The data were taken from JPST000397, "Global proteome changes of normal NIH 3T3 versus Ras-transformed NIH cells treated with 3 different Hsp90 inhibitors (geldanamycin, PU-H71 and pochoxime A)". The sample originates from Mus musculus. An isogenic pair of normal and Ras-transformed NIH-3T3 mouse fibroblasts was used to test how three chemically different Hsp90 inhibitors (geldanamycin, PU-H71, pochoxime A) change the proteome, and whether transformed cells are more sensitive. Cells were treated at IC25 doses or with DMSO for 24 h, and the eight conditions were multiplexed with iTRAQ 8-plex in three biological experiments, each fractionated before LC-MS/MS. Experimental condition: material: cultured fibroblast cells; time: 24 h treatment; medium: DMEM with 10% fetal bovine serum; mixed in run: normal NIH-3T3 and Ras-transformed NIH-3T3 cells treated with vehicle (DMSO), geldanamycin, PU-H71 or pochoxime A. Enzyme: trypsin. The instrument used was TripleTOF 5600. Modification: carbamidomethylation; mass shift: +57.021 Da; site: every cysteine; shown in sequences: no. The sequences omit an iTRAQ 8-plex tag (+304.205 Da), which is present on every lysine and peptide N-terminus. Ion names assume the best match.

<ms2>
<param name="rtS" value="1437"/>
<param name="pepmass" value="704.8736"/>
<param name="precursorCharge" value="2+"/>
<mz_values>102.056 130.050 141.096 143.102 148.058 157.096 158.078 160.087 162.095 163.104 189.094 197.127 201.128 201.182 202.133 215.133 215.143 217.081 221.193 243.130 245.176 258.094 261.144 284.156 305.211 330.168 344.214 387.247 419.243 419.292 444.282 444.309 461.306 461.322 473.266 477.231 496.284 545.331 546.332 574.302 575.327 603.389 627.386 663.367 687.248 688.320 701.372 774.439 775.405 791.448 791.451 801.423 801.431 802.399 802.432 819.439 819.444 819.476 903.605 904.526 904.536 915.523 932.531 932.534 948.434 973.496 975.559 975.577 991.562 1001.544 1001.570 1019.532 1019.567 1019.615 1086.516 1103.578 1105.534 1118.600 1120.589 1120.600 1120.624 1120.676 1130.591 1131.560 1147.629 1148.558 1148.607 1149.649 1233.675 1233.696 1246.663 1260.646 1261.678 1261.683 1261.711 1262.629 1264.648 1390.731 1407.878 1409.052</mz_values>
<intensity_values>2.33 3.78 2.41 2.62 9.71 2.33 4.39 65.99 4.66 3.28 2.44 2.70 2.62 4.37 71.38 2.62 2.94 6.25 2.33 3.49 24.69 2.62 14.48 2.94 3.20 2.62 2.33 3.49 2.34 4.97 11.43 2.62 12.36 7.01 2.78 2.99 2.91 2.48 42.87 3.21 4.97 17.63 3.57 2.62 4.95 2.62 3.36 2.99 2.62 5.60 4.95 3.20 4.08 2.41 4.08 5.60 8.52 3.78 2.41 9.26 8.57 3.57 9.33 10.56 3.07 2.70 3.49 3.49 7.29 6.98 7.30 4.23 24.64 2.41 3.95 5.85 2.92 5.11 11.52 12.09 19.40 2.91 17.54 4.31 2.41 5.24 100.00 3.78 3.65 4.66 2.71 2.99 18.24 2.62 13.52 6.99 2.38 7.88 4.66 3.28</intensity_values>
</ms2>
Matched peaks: 148.058 = y_1 +E | 261.144 = y_2 +L | 948.434 = y_8 | 461.306 = b_1 +R | 819.444 = b_4 +PCT | 932.531 = b_5 +L | 1019.567 = b_6 +S | 1148.607 = b_7 +E | 1261.683 = b_8 +L | 130.050 = y_1-H2O | 243.130 = y_2-H2O | 701.372 = b_3-NH3 | 801.431 = b_4-H2O | 802.432 = b_4-NH3 | 1001.544 = b_6-H2O | 1130.591 = b_7-H2O | 1131.560 = b_7-NH3 | 791.448 = a_4 | 904.536 = a_5 | 991.562 = a_6 | 1120.600 = a_7 | 1233.696 = a_8 | 330.168 = internal LSE | 102.056 = E immonium | 305.211 = intact tag
Putative peptide: RPCTLSELE (firm, 99%)
Modifications: only the fixed ones
Elemental formula: C52[13C]7H101N16[15N]O20S
Calculated monoisotopic mass: 1407.7335 Da
Intensity explained: 34%
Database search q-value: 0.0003
Protein match: Prolyl 4-hydroxylase subunit alpha-1 (P4ha1, Q60715)
Location: 526-534
Taxon: Mus musculus
Order taken from the database: P2-T4